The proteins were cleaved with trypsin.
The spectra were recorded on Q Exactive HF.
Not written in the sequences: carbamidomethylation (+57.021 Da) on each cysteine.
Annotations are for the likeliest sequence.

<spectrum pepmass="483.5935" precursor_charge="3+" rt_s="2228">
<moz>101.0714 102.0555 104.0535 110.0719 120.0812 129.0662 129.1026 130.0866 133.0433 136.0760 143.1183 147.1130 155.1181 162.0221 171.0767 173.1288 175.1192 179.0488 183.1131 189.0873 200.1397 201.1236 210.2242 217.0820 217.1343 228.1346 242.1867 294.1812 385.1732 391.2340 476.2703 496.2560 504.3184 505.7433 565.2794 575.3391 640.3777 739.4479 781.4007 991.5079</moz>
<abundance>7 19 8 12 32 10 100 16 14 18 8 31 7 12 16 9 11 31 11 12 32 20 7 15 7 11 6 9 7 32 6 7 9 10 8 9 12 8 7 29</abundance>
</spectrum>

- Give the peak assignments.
  147.1130 -> y1+, 294.1812 -> y2+, 391.2340 -> y3+, 504.3184 -> y4+, 991.5079 -> y9+, 496.2560 -> y9++, 217.0820 -> b2+, 129.1026 -> y1-H2O+, 130.0866 -> y1-NH3+, 189.0873 -> a2+, 102.0555 -> Imm-E, 120.0812 -> Imm-F

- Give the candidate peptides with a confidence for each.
  TDLKPSSSELPFK (near certain)

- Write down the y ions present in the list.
  y1, y2, y3, y4 and y9.

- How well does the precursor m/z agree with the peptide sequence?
  The theoretical value, m/z 483.5926, yields a relative error of +1.9 ppm.

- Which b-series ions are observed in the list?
  b2.

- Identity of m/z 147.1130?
  The peak at m/z 147.1130 comes from y1+, that is, the last residue (K), charge 1+.